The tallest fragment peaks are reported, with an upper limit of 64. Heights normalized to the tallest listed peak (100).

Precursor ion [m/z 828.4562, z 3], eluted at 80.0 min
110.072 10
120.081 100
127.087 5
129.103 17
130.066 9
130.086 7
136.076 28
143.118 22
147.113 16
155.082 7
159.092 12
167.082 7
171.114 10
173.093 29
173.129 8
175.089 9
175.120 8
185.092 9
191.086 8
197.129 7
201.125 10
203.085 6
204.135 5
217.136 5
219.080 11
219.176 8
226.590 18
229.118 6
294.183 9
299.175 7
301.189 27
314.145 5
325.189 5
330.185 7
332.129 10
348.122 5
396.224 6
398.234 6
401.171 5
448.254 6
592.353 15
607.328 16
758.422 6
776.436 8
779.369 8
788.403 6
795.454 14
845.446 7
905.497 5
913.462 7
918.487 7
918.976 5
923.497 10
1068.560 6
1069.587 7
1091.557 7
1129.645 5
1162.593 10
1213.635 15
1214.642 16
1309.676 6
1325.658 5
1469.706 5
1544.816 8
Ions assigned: 120.081 is immonium F, 301.189 is y3, 129.103 is y1-H2O, 147.113 is y1, 607.328 is y11 2+, 1214.642 is y11 isotope, 1213.635 is y11, 795.454 is y7, 201.125 is b2, 110.072 is immonium H, 294.183 is internal PPV, 1544.816 is y14, 173.129 is a2, 130.086 is y1-NH3, 913.462 is y17-NH3 2+, 330.185 is b3-H2O, 299.175 is internal VQA, 396.224 is internal PVQA, 448.254 is y4, 398.234 is y7 2+, 1068.560 is y20 2+, 325.189 is internal PVQ, 204.135 is y2
Likeliest peptide: LSFPPVQAVPSFPSSFPHLFPGK - 90%
Mods: none
Mass error: +16.8 ppm
Backbone bonds with an ion: 9 of 22
Precursor neutral mass: 2482.347 Da

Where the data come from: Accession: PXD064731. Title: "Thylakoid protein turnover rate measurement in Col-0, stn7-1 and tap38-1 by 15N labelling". Species: Arabidopsis thaliana. Thylakoid proteins reduced (TCEP), alkylated (iodoacetamide), trypsin in-solution digest, C18 desalting; nano-LC (Ultimate 3000, PepMap C18) on Orbitrap Exploris 240 with a long acetonitrile gradient; 15N metabolic labelling for turnover. Sample details: strain: Col-0; genotype: wild type; treatment: 15N metabolic labelling. The proteins were cleaved with trypsin. For these measurements the instrument was Orbitrap Exploris 240 and fragmentation was done by HCD.